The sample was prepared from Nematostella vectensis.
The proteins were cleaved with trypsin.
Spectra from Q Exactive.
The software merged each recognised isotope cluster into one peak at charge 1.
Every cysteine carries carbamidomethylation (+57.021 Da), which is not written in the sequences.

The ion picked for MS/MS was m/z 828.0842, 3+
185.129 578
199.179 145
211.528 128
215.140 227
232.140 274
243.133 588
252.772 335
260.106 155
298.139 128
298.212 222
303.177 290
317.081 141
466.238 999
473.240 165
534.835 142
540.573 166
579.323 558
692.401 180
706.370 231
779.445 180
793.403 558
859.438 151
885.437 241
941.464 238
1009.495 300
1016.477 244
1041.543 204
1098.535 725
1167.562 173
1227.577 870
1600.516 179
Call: ALLEMLDSLIESGTDDSLLYAGR
Match probability: 0.90
Monoisotopic mass: 2481.2309 Da; Backbone bonds with an ion: 10 of 22; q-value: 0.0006; Precursor neutral mass: 2481.231 Da
Ions assigned:
185.129  b2
232.140  y2
298.212  b3
303.177  y3
466.238  y4
579.323  y5
692.401  y6
779.445  y7
1009.495  y9
1167.562  y11